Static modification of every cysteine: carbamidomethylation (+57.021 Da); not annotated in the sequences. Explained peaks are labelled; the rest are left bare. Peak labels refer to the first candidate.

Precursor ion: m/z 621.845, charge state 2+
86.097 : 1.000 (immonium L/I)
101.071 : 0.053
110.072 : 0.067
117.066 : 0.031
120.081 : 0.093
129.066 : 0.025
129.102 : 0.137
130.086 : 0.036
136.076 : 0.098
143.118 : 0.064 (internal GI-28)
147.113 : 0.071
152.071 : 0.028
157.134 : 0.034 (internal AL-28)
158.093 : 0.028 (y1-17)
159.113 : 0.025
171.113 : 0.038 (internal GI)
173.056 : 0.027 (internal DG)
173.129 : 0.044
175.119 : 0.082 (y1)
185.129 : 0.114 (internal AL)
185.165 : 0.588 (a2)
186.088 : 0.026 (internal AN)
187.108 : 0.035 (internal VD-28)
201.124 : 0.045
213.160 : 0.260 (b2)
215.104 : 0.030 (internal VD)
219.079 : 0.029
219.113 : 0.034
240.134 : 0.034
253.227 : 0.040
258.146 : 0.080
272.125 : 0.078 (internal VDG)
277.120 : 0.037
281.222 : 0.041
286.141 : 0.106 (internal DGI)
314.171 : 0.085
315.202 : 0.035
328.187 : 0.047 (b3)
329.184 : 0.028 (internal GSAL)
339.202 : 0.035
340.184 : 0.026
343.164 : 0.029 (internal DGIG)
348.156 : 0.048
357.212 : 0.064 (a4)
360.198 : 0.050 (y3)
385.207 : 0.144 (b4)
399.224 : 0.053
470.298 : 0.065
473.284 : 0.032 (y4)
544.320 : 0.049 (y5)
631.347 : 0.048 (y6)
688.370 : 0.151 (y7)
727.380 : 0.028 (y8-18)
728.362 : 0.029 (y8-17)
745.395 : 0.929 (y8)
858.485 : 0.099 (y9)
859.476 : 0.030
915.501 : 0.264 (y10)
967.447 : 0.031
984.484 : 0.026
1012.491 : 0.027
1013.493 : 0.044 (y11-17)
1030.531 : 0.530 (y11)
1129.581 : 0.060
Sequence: IVDGIGGSALANR, probability 0.99
Monoisotopic mass: 1241.6728 Da | Matched intensity: 76% | Bonds covered: 10 of 12 | Organism: Pseudoramibacter alactolyticus | Residues the ladder does not order: I1-V2, A11-N12

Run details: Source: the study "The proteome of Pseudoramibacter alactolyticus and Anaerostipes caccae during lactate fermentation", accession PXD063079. The study covers Anaerostipes caccae and Pseudoramibacter alactolyticus. Digestion enzyme: trypsin. Fragmentation was carried out by HCD, with Q Exactive as the instrument.